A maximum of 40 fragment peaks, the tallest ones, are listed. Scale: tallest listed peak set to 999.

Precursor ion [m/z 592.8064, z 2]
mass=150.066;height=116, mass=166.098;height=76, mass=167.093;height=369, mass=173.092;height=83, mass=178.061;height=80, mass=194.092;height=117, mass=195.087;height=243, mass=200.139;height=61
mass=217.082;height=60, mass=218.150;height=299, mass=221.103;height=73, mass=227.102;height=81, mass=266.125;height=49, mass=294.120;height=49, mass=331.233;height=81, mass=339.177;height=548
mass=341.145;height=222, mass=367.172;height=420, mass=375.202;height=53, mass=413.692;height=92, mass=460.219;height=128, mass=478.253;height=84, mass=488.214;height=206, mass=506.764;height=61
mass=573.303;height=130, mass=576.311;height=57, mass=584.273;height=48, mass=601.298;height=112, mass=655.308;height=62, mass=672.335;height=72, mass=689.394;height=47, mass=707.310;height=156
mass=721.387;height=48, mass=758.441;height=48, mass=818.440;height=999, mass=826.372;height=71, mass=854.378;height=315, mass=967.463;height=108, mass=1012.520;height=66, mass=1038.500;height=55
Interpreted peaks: {"818.440": "y7", "339.177": "a4", "367.172": "b4", "167.093": "int(GH-CO)", "854.378": "b8", "218.150": "y2", "195.087": "int(GH)", "341.145": "int(PEN)", "488.214": "int(PENF)", "707.310": "b7", "601.298": "int(PENFL)", "967.463": "b9", "478.253": "y8(2+)", "173.092": "b2", "227.102": "int(PE)", "331.233": "y3", "672.335": "int(PENFLA)", "1012.520": "y9", "506.764": "y9(2+)", "200.139": "y2-H2O", "1038.500": "b10", "375.202": "int(NFL)", "266.125": "int(AGH)", "721.387": "y6"}
Assignment: TAGHPENFLAK (99%)
Molecular formula: C53H81N15O16; Mass error: -0.3 ppm; Share of listed intensity explained: 79%; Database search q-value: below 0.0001; From protein: Transketolase (tkt, Q5LSA3); Protein's organism: Ruegeria pomeroyi; Residues whose order the peaks leave open: T1-A2, E6-N7

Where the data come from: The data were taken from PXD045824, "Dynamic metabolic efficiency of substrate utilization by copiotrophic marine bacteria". Organisms in this study: Alteromonas macleodii and Ruegeria pomeroyi DSS-3. The sample: strain: DSS-3; material: cells; medium: glucose + acetate. The proteins had been digested by trypsin. Mass spectrometer: Orbitrap Fusion.